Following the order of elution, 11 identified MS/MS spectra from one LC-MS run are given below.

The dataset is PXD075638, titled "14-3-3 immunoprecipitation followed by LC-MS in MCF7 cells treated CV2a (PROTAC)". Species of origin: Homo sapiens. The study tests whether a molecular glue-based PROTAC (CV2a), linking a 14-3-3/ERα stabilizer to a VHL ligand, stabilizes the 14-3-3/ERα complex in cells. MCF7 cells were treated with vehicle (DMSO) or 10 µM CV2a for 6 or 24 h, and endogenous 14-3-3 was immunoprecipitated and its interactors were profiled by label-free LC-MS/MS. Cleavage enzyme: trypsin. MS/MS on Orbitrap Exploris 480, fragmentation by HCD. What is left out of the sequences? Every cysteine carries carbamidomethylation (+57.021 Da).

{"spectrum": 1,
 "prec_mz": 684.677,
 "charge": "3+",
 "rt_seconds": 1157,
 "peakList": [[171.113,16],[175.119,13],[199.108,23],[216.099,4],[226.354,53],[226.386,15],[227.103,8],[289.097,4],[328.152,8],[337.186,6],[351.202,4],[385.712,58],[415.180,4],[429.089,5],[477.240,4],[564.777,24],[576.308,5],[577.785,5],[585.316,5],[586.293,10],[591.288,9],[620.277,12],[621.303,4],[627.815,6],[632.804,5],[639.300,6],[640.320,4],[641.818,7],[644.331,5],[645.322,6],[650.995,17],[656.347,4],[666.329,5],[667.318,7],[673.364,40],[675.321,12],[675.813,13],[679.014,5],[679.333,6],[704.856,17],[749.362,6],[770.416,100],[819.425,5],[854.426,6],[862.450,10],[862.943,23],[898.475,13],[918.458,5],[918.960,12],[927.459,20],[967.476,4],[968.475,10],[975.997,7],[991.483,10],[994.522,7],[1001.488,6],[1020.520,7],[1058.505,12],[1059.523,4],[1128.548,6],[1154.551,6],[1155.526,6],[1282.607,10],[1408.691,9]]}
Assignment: TPESTKPGPVCQPPVSQSR
Conf.: secure
Other possibilities: n/a
PTMs: only the fixed ones | Monoisotopic mass: 2051.0106 Da | Matched intensity: 66% | Bond coverage: 13 of 18 | Source protein: Ankyrin repeat domain-containing protein 40 (ANKRD40, Q6AI12) | Organism: Homo sapiens
Fragment annotation: 175.119 -> y1, 477.240 -> y4, 576.308 -> y5, 673.364 -> y6, 337.186 -> y6++, 770.416 -> y7, 385.712 -> y7++, 898.475 -> y8, 1058.505 -> y9, 627.815 -> y11++, 1408.691 -> y13, 704.856 -> y13++, 819.425 -> y15++, 862.943 -> y16++, 927.459 -> y17++, 975.997 -> y18++, 650.995 -> y18+++, 199.108 -> b2, 328.152 -> b3, 415.180 -> b4, 644.331 -> b6, 994.522 -> b10, 1154.551 -> b11, 577.785 -> b11++, 1282.607 -> b12, 641.818 -> b12++, 656.347 -> y6-NH3, 854.426 -> y16-NH3++, 918.458 -> y17-H2O++, 918.960 -> y17-NH3++, 967.476 -> y18-NH3++, 632.804 -> b12-H2O++, 171.113 -> a2, 679.014 -> parent-NH3+++, 216.099 -> internal-SQ, 227.103 -> internal-PE, 289.097 -> internal-CQ, 351.202 -> internal-PGPV
Looks chimeric with: KLHELTVMQDR (2+), giving 749.362 -> y6, 862.450 -> y7, 991.483 -> y8, 1128.548 -> y9

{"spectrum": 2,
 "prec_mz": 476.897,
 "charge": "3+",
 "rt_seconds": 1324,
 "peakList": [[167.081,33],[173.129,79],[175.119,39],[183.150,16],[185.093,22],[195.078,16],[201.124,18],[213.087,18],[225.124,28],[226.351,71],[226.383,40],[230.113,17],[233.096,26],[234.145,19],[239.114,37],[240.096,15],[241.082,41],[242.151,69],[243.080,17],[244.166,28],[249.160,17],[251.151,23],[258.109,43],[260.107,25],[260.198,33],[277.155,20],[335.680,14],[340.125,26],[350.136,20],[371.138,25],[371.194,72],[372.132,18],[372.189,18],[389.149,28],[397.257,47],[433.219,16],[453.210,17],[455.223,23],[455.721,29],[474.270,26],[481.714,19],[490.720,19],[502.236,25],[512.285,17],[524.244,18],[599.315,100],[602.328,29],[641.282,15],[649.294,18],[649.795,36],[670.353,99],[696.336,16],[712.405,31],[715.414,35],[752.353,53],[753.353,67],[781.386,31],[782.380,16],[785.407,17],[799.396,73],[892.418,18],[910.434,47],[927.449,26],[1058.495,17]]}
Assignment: IQEMQEASDHLK
Conf.: secure
Other possibilities: n/a
PTMs: none | Monoisotopic mass: 1427.6715 Da | Matched intensity: 50% | Bond coverage: 9 of 11 | Source protein: Unconventional myosin-Vc (MYO5C, Q9NQX4) | Organism: Homo sapiens
Fragment annotation: 260.198 -> y2, 397.257 -> y3, 512.285 -> y4, 599.315 -> y5, 670.353 -> y6, 335.680 -> y6++, 799.396 -> y7, 927.449 -> y8, 1058.495 -> y9, 242.151 -> b2, 371.194 -> b3, 502.236 -> b4, 781.386 -> y7-H2O, 910.434 -> y8-NH3, 455.223 -> y8-H2O++, 455.721 -> y8-NH3++, 649.294 -> y11-H2O++, 649.795 -> y11-NH3++, 225.124 -> b2-NH3, 230.113 -> internal-QE-CO, 240.096 -> internal-QE-H2O, 251.151 -> internal-HL, 258.109 -> internal-QE, 260.107 -> internal-MQ, 340.125 -> internal-SDH, 371.138 -> internal-QEM-H2O, 389.149 -> internal-QEM, 453.210 -> internal-SDHL

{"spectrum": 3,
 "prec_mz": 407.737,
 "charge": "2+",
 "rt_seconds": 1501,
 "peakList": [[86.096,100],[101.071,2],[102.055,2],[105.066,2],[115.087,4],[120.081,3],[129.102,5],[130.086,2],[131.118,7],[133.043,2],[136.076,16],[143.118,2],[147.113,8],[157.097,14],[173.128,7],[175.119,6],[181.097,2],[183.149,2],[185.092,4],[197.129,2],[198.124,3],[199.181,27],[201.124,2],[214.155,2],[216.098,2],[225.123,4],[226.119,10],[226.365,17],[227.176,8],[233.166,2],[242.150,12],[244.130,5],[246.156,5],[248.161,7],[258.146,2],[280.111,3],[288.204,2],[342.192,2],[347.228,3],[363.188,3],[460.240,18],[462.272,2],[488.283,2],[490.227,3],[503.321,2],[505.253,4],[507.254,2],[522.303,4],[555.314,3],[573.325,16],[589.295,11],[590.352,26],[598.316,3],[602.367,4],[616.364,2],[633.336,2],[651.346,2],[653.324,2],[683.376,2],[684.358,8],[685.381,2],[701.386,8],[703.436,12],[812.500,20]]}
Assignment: IQLPSEK
Conf.: secure
Other possibilities: n/a
PTMs: none | Monoisotopic mass: 813.4596 Da | Matched intensity: 46% | Bond coverage: 5 of 6 | Source protein: Gamma-aminobutyric acid receptor-associated protein-like 2 (GABARAPL2, P60520) | Organism: Homo sapiens
Fragment annotation: 147.113 -> y1, 363.188 -> y3, 460.240 -> y4, 573.325 -> y5, 701.386 -> y6, 242.150 -> b2, 129.102 -> y1-H2O, 130.086 -> y1-NH3, 258.146 -> y2-H2O, 555.314 -> y5-H2O, 683.376 -> y6-H2O, 684.358 -> y6-NH3, 342.192 -> y6-H2O++, 225.123 -> b2-NH3, 214.155 -> a2, 157.097 -> internal-PS-CO, 185.092 -> internal-PS, 86.096 -> immonium L/I, 101.071 -> immonium Q, 102.055 -> immonium E

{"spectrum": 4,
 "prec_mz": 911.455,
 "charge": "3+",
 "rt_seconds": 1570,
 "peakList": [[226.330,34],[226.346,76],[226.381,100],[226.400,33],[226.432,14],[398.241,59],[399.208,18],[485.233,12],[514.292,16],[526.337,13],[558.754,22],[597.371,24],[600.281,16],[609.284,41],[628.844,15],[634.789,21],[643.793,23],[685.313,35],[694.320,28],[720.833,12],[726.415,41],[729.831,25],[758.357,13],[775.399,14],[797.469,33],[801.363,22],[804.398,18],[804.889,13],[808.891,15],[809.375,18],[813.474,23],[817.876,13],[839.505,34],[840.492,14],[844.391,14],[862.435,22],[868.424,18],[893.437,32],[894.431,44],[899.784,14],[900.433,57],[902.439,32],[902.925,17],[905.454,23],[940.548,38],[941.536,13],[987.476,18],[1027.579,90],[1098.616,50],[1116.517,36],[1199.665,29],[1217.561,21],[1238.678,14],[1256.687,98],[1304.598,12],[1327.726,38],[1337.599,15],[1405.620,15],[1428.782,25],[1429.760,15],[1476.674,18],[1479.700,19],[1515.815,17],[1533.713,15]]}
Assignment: NQRPSSMVSETSTAGTASTLEAKPGPK
Conf.: secure
Other possibilities: n/a
PTMs: none | Monoisotopic mass: 2731.3447 Da | Matched intensity: 61% | Bond coverage: 18 of 26 | Source protein: Pleckstrin homology domain-containing family A member 7 (PLEKHA7, Q6IQ23) | Organism: Homo sapiens
Fragment annotation: 398.241 -> y4, 526.337 -> y5, 597.371 -> y6, 726.415 -> y7, 839.505 -> y8, 940.548 -> y9, 1027.579 -> y10, 514.292 -> y10++, 1098.616 -> y11, 1199.665 -> y12, 1256.687 -> y13, 628.844 -> y13++, 1327.726 -> y14, 1428.782 -> y15, 1515.815 -> y16, 399.208 -> b3, 801.363 -> b7, 900.433 -> b8, 987.476 -> b9, 1116.517 -> b10, 558.754 -> b10++, 1217.561 -> b11, 609.284 -> b11++, 1304.598 -> b12, 1405.620 -> b13, 1476.674 -> b14, 1533.713 -> b15, 817.876 -> b16++, 1238.678 -> y13-H2O, 485.233 -> b9-H2O++, 600.281 -> b11-H2O++, 643.793 -> b12-H2O++, 694.320 -> b13-H2O++, 729.831 -> b14-H2O++, 758.357 -> b15-H2O++, 809.375 -> b16-NH3++, 844.391 -> b17-H2O++, 905.454 -> parent-H2O+++

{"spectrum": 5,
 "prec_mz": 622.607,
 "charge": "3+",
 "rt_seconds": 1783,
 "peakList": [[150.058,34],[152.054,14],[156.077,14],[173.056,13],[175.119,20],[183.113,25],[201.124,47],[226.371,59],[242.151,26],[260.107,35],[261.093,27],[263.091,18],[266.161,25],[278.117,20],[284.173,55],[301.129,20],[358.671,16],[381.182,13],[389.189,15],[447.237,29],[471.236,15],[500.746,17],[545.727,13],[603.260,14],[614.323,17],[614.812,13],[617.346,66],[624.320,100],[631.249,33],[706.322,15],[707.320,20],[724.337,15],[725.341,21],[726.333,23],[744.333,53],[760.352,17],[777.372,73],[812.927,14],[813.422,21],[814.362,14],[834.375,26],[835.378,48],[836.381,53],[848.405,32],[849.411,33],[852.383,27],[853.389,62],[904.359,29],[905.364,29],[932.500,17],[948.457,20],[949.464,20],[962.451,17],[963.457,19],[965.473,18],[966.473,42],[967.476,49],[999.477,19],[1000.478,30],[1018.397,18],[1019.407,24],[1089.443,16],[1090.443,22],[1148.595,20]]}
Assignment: DGTGHYLCNACGLYHK
Conf.: secure
Other possibilities: n/a
PTMs: only the fixed ones | Monoisotopic mass: 1864.7985 Da | Matched intensity: 34% | Bond coverage: 9 of 15
Fragment annotation: 284.173 -> y2, 447.237 -> y3, 617.346 -> y5, 777.372 -> y6, 389.189 -> y6++, 848.405 -> y7, 962.451 -> y8, 173.056 -> b2, 631.249 -> b6, 744.333 -> b7, 904.359 -> b8, 1018.397 -> b9, 1089.443 -> b10, 266.161 -> y2-H2O, 760.352 -> y6-NH3, 726.333 -> b7-H2O, 471.236 -> internal-GHYL, 849.411 -> y7 M+1, 905.364 -> b8 M+1, 963.457 -> y8 M+1

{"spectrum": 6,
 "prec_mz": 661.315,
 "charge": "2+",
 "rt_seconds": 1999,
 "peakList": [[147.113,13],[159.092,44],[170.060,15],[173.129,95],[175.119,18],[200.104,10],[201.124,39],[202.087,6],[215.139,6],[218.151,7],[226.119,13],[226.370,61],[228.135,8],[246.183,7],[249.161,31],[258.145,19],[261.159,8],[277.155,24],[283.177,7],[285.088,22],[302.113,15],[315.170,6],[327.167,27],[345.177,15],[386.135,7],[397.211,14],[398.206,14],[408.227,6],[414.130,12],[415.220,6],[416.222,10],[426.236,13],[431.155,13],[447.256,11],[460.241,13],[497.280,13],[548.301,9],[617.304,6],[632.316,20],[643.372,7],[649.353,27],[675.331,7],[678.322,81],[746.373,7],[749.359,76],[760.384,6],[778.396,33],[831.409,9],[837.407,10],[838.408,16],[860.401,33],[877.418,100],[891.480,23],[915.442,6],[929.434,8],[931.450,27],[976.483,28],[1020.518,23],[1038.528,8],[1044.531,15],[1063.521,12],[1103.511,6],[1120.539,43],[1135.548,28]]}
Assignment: WDELETTTQAK
Conf.: secure
Other possibilities: n/a
PTMs: none | Monoisotopic mass: 1320.6198 Da | Matched intensity: 22% | Bond coverage: 9 of 10 | Source protein: Spectrin beta chain, non-erythrocytic 2 (SPTBN2, O15020) | Organism: Homo sapiens
Fragment annotation: 147.113 -> y1, 218.151 -> y2, 447.256 -> y4, 548.301 -> y5, 649.353 -> y6, 778.396 -> y7, 891.480 -> y8, 1020.518 -> y9, 1135.548 -> y10, 302.113 -> b2, 431.155 -> b3, 201.124 -> y2-NH3, 760.384 -> y7-H2O, 159.092 -> immonium W

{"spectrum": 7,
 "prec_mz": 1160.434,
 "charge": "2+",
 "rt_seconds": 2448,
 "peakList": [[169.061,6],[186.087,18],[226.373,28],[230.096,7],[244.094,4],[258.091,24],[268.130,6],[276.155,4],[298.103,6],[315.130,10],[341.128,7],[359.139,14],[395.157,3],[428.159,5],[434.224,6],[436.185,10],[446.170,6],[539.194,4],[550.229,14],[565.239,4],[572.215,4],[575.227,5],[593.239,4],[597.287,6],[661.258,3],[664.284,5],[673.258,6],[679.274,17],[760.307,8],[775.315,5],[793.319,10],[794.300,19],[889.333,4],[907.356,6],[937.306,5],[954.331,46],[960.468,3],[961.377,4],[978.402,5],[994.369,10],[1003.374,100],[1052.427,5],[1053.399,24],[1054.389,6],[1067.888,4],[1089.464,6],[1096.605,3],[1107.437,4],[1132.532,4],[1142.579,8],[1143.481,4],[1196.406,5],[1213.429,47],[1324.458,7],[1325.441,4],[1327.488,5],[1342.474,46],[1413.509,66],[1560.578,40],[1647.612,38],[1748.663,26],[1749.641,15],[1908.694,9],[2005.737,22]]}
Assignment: ANEPCTSFAECVCDENCEK
Conf.: secure
Other possibilities: n/a
PTMs: only the fixed ones | Monoisotopic mass: 2318.8548 Da | Matched intensity: 82% | Bond coverage: 16 of 18 | Source protein: Nuclear receptor coactivator 4 (NCOA4, Q13772) | Organism: Homo sapiens
Fragment annotation: 276.155 -> y2, 436.185 -> y3, 550.229 -> y4, 679.274 -> y5, 794.300 -> y6, 954.331 -> y7, 1053.399 -> y8, 1213.429 -> y9, 1342.474 -> y10, 1413.509 -> y11, 1560.578 -> y12, 1647.612 -> y13, 1748.663 -> y14, 1908.694 -> y15, 2005.737 -> y16, 1003.374 -> y16++, 1067.888 -> y17++, 186.087 -> b2, 315.130 -> b3, 572.215 -> b5, 673.258 -> b6, 907.356 -> b8, 978.402 -> b9, 1107.437 -> b10, 661.258 -> y5-H2O, 937.306 -> y7-NH3, 1196.406 -> y9-NH3, 1324.458 -> y10-H2O, 1325.441 -> y10-NH3, 994.369 -> y16-H2O++, 169.061 -> b2-NH3, 298.103 -> b3-NH3, 395.157 -> b4-NH3, 961.377 -> b9-NH3, 230.096 -> internal-PC-CO, 244.094 -> internal-NE, 258.091 -> internal-PC, 341.128 -> internal-PCT-H2O, 359.139 -> internal-PCT, 446.170 -> internal-PCTS, 593.239 -> internal-PCTSF

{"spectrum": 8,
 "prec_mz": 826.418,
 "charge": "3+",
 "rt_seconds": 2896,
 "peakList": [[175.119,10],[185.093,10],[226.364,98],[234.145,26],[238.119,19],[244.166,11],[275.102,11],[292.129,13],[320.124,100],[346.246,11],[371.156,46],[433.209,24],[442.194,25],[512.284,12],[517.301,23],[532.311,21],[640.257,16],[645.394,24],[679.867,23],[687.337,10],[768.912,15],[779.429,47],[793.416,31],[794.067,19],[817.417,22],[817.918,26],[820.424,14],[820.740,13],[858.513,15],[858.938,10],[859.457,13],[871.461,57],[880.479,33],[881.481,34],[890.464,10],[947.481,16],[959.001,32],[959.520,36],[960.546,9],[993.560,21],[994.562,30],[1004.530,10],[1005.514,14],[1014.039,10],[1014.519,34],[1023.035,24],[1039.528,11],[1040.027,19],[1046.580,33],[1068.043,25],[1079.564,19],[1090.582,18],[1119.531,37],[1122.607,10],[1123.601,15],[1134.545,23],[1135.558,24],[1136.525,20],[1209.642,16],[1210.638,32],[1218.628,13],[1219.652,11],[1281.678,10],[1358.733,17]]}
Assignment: SPGTGPSPFSSSLGHLNHLGGSLDR
Conf.: probable
Other possibilities: n/a
PTMs: none | Monoisotopic mass: 2476.2095 Da | Matched intensity: 8% | Bond coverage: 6 of 24 | Source protein: NEDD4-binding protein 3 (N4BP3, O15049) | Organism: Homo sapiens
Fragment annotation: 175.119 -> y1, 1218.628 -> y11, 947.481 -> y18++, 1039.528 -> y20++, 1068.043 -> y21++, 185.093 -> b2, 820.740 -> parent-NH3+++, 1040.027 -> y20++ M+1

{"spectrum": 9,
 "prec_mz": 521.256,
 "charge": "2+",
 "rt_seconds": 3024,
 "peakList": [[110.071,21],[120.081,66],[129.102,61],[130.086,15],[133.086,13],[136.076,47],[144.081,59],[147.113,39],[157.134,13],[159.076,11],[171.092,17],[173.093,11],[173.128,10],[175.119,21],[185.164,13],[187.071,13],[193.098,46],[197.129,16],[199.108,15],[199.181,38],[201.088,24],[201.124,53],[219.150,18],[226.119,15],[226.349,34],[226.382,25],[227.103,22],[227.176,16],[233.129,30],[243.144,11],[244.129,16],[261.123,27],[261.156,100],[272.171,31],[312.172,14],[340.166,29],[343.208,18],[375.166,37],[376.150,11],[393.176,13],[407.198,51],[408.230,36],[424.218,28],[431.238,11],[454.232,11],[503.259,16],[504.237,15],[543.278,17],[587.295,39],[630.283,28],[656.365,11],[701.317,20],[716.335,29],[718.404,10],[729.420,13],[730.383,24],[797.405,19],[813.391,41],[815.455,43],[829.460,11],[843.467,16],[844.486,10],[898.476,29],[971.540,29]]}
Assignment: DLPEWEPR
Conf.: secure
Other possibilities: n/a
PTMs: none | Monoisotopic mass: 1040.4927 Da | Matched intensity: 16% | Bond coverage: 5 of 7 | Source protein: Microtubule cross-linking factor 2 (MTCL2, O94964) | Organism: Homo sapiens
Fragment annotation: 175.119 -> y1, 272.171 -> y2, 587.295 -> y4, 716.335 -> y5, 813.391 -> y6, 407.198 -> y6++, 201.124 -> a2

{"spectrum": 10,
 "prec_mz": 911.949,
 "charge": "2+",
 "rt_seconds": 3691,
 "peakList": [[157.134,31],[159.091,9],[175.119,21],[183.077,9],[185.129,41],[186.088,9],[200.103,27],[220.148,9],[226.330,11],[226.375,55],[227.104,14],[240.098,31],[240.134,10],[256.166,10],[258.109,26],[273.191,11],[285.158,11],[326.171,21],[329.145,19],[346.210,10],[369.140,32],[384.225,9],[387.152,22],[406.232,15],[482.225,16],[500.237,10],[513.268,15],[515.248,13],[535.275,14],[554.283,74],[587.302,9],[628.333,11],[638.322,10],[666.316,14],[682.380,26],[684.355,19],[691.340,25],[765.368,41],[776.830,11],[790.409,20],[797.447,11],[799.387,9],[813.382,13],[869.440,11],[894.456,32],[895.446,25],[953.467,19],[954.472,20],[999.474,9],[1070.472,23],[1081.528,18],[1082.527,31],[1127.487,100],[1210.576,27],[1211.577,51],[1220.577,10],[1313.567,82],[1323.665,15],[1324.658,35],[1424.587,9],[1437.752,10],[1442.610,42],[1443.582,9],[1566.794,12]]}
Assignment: EQELLEQYVSTVNDR
Conf.: secure
Other possibilities: n/a
PTMs: none | Monoisotopic mass: 1821.8745 Da | Matched intensity: 21% | Bond coverage: 9 of 14 | Source protein: MICAL-like protein 2 (MICALL2, Q8IY33) | Organism: Homo sapiens
Fragment annotation: 175.119 -> y1, 691.340 -> y6, 790.409 -> y7, 953.467 -> y8, 1081.528 -> y9, 1210.576 -> y10, 1323.665 -> y11, 258.109 -> b2, 387.152 -> b3, 500.237 -> b4, 240.098 -> b2-H2O, 369.140 -> b3-H2O, 482.225 -> b4-H2O, 954.472 -> y8 M+1

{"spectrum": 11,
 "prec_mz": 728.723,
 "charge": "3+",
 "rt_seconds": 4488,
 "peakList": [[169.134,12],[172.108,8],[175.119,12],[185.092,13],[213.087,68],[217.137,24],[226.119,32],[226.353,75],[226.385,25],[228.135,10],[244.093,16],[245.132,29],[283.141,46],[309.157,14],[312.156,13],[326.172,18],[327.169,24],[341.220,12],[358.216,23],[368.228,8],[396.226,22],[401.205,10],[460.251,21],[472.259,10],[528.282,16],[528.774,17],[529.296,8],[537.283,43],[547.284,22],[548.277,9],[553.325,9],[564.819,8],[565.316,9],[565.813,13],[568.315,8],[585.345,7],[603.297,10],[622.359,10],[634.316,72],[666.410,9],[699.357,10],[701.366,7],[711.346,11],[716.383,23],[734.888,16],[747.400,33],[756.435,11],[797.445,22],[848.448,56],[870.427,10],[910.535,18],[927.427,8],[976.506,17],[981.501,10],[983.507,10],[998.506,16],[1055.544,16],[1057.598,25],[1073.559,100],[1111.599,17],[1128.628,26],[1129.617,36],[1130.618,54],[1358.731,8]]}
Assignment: LMLLNMPGQLPQTLSSPSTR
Conf.: secure
Other possibilities: n/a
PTMs: none | Monoisotopic mass: 2183.1442 Da | Matched intensity: 56% | Bond coverage: 12 of 19 | Source protein: Hamartin (TSC1, Q92574) | Organism: Homo sapiens
Fragment annotation: 175.119 -> y1, 460.251 -> y4, 547.284 -> y5, 634.316 -> y6, 747.400 -> y7, 848.448 -> y8, 976.506 -> y9, 1073.559 -> y10, 537.283 -> y10++, 734.888 -> y14++, 245.132 -> b2, 358.216 -> b3, 585.345 -> b5, 716.383 -> b6, 1111.599 -> b10, 1055.544 -> y10-H2O, 528.282 -> y10-H2O++, 528.774 -> y10-NH3++, 568.315 -> b5-NH3, 699.357 -> b6-NH3, 217.137 -> a2, 185.092 -> internal-SP, 226.119 -> internal-PQ, 228.135 -> internal-LN, 283.141 -> internal-PGQ, 309.157 -> internal-PQT-H2O, 327.169 -> internal-PQT, 341.220 -> internal-LLN, 396.226 -> internal-PGQL, 472.259 -> internal-MLLN
Looks chimeric with: DTLAFLMIHLQR (2+), giving 401.205 -> b4, 797.445 -> y6, 910.535 -> y7, 1057.598 -> y8, 1128.628 -> y9